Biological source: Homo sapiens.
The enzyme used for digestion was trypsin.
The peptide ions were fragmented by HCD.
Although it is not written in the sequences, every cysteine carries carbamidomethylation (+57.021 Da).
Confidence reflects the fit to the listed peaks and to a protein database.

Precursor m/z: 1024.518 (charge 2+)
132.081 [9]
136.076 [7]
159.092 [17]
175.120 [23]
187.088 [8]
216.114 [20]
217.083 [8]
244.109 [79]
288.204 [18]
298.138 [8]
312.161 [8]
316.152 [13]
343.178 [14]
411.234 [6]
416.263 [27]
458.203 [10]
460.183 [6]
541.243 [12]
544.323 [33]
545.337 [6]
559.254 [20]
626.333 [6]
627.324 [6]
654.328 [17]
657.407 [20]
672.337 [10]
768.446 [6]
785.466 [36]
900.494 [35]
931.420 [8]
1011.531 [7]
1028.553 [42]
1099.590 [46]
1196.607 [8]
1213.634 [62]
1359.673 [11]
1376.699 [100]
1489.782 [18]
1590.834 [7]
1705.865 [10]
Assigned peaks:
136.076  imm. Y
159.092  imm. W
175.120  y1
216.114  a2
217.083  int(DT)
244.109  b2
288.204  y2
316.152  int(VDT)
343.178  b3
416.263  y3
458.203  b4
541.243  b5-H2O
544.323  y4
559.254  b5
654.328  b6-H2O
657.407  y5
672.337  b6
768.446  y6-NH3
785.466  y6
900.494  y7
1011.531  y8-NH3
1028.553  y8
1099.590  y9
1196.607  y10-NH3
1213.634  y10
1359.673  y11-NH3
1376.699  y11
1489.782  y12
1590.834  y13
1705.865  y14
First choice: GWVDTIYNAQN(+0.98)QLQQLR
Estimated confidence: near certain
Competing matches: -
Mods: deamidation on N11
Formula: C90H138N26O29
Share of listed intensity explained: 91%
Cleavages seen: 15 of 16
Protein match: Pleckstrin homology domain-containing family G member 5 (PLEKHG5, O94827)
Precursor neutral mass: 2047.021 Da